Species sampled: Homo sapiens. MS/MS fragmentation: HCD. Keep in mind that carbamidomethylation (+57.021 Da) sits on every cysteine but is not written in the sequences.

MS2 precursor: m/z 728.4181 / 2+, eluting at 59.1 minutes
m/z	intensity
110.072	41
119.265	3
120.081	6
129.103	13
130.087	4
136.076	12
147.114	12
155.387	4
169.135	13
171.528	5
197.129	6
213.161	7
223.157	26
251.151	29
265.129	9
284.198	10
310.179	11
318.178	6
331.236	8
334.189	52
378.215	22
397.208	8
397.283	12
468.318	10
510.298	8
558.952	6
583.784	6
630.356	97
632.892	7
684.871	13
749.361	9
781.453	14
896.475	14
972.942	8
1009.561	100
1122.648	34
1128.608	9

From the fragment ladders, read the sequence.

Precursor m/z 728.4181, charge 2+, neutral mass 1454.822 Da.

Stepping through the y ions from the C-terminus, beginning from water plus a proton (19.018):
y1 147.114: +128.096 = K
y2 310.179: +163.065 = Y
y3 397.208: +87.029 = S
y4 510.298: +113.090 = L/I
y ion 781.453: +271.155 = a stretch of undetermined residues
y ion 896.475: +115.022 = D
y ion 1009.561: +113.086 = L/I
y ion 1122.648: +113.087 = L/I
Taking the last y ion from MH+ leaves 333.18 = a stretch of undetermined residues

b ladder (N-terminus first), start = proton (1.007):
b2 197.129: +196.122 = a gap consistent with P + V
b3 334.189: +137.060 = H

Partial sequence: <196.122>HLLD<271.155>LSYK. Any L could be I.

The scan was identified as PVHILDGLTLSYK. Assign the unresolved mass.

196.122 = PV (calculated 196.121)
271.155 = GLT (calculated 271.153)
Peptide mass: 1454.813 Da (calculated).

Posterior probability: 99%
Fragment assignments: [(1009.561, "y9"), (630.356, "y11++"), (334.189, "b3"), (110.072, "immonium H"), (1122.648, "y10"), (251.151, "internal HI"), (223.157, "internal HI-CO"), (896.475, "y8"), (781.453, "y7"), (129.103, "y1-H2O"), (169.135, "a2"), (147.114, "y1"), (136.076, "immonium Y"), (310.179, "y2"), (510.298, "y4"), (397.208, "y3"), (197.129, "b2"), (130.087, "y1-NH3")]